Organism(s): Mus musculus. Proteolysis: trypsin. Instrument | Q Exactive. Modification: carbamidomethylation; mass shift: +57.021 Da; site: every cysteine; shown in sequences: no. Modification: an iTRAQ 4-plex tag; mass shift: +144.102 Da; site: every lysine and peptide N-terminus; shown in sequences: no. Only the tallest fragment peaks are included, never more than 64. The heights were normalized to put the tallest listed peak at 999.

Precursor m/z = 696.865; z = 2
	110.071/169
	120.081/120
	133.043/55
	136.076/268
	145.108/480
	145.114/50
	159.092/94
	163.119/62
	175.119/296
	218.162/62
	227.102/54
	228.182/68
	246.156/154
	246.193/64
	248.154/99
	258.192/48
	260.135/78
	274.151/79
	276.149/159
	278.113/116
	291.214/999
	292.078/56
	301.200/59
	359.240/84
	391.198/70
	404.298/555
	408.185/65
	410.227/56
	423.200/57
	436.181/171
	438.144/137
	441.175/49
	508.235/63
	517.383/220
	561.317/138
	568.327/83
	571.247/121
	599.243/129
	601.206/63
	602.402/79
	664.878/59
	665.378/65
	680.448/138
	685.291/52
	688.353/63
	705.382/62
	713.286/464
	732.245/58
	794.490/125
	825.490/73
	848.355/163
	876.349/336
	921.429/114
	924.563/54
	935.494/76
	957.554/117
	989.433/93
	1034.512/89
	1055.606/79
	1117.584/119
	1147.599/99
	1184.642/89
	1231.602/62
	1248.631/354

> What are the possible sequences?
  MCYNYLIK | confident

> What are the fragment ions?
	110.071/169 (?)
	120.081/120 (?)
	133.043/55 (Imm-C(cam))
	136.076/268 (Imm-Y)
	145.108/480 (whole tag)
	145.114/50 (?)
	159.092/94 (?)
	163.119/62 (?)
	175.119/296 (?)
	218.162/62 (?)
	227.102/54 (?)
	228.182/68 (?)
	246.156/154 (?)
	246.193/64 (?)
	248.154/99 (a(1))
	258.192/48 (?)
	260.135/78 (?)
	274.151/79 (?)
	276.149/159 (b(1))
	278.113/116 (int. YN)
	291.214/999 (y(1))
	292.078/56 (?)
	301.200/59 (?)
	359.240/84 (?)
	391.198/70 (int. NYL)
	404.298/555 (y(2))
	408.185/65 (a(2))
	410.227/56 (?)
	423.200/57 (?)
	436.181/171 (b(2))
	438.144/137 (int. CYN)
	441.175/49 (int. YNY)
	508.235/63 (?)
	517.383/220 (y(3))
	561.317/138 (?)
	568.327/83 (?)
	571.247/121 (a(3))
	599.243/129 (b(3))
	601.206/63 (int. CYNY)
	602.402/79 (?)
	664.878/59 (?)
	665.378/65 (?)
	680.448/138 (y(4))
	685.291/52 (a(4))
	688.353/63 (precursor-NH3++)
	705.382/62 (?)
	713.286/464 (b(4))
	732.245/58 (?)
	794.490/125 (y(5))
	825.490/73 (?)
	848.355/163 (a(5))
	876.349/336 (b(5))
	921.429/114 (?)
	924.563/54 (?)
	935.494/76 (?)
	957.554/117 (y(6))
	989.433/93 (b(6))
	1034.512/89 (?)
	1055.606/79 (?)
	1117.584/119 (y(7))
	1147.599/99 (?)
	1184.642/89 (?)
	1231.602/62 (?)
	1248.631/354 (?)

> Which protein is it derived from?
Mucin-2 (Muc5b, E9Q5I3), residues 1653 to 1660.

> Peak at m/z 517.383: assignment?
m/z 517.383 is identified as y(3), representing the last 3 residues (LIK), charge 1+.

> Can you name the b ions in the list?
b1, b2, b3, b4, b5 and b6.

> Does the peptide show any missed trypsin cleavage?
No missed sites.